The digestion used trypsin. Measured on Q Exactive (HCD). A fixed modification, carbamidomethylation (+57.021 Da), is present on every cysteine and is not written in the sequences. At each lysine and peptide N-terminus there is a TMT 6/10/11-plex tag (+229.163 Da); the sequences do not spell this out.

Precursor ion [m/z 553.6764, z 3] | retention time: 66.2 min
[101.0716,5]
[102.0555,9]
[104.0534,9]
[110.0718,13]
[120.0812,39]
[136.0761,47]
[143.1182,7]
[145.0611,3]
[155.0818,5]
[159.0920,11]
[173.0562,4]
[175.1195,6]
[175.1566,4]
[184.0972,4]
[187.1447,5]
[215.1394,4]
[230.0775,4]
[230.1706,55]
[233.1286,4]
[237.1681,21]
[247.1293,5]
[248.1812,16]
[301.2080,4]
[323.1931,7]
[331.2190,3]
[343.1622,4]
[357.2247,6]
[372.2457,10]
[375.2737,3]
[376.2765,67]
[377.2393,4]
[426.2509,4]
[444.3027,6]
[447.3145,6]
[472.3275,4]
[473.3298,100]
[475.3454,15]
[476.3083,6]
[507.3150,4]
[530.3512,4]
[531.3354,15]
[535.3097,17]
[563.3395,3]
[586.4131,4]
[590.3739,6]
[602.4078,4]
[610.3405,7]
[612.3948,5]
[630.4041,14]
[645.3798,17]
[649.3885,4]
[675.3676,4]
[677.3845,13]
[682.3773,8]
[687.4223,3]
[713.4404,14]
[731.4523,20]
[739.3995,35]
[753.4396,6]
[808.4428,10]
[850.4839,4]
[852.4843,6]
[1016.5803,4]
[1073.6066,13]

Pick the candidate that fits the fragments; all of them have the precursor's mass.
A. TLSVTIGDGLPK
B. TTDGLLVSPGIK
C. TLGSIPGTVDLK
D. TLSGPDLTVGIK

Result: A, TLSVTIGDGLPK.

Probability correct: 0.99
Interpreted peaks:
230.0775 → GDG internal
230.1706 → cleaved tag
237.1681 → y2^2
331.2190 → b1
343.1622 → IGDG internal
376.2765 → y1
444.3027 → b2
473.3298 → y2
531.3354 → b3
586.4131 → y3
602.4078 → a4
612.3948 → b4-H2O
630.4041 → b4
713.4404 → b5-H2O
731.4523 → b5
1016.5803 → b8
1073.6066 → b9